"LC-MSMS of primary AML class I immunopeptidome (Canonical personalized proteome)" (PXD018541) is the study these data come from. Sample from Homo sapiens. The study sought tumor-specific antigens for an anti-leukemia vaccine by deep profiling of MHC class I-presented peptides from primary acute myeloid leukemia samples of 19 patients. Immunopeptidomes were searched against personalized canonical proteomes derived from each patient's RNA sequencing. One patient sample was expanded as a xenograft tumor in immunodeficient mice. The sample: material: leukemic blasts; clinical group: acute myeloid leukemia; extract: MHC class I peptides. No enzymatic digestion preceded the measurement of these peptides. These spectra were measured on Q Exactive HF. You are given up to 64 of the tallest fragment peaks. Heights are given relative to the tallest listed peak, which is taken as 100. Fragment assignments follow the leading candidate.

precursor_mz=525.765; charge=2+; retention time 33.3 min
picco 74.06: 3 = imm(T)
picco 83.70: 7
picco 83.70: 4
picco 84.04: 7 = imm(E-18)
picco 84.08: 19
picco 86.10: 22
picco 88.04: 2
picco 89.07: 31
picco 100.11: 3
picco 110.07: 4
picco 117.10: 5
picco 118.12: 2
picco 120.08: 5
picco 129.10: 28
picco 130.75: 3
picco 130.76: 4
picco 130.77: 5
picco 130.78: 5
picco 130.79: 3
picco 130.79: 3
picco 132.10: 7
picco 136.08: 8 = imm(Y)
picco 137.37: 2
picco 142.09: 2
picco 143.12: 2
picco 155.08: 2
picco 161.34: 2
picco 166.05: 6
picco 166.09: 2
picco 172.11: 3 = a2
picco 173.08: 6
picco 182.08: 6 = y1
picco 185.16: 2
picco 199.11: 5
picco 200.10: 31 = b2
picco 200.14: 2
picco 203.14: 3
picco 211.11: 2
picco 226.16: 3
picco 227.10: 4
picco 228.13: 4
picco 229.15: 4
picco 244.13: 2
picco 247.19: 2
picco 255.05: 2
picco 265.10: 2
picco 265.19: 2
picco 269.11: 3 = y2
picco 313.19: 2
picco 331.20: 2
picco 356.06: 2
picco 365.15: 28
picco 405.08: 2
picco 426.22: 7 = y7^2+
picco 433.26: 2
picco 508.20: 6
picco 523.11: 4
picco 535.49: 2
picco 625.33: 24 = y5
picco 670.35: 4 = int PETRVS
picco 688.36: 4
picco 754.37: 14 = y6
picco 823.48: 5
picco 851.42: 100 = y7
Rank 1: AQPETRVSY - 0.99
Elemental formula: C45H71N13O16; Bond coverage: 5 of 8; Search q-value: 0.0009; Protein: Protein phosphatase 1 regulatory subunit 15B (PPP1R15B, Q5SWA1); Location: 54-62; Species: Homo sapiens; Measured neutral mass: 1049.515 Da; Order not fixed by the main ion series: A1-Q2, T5-V7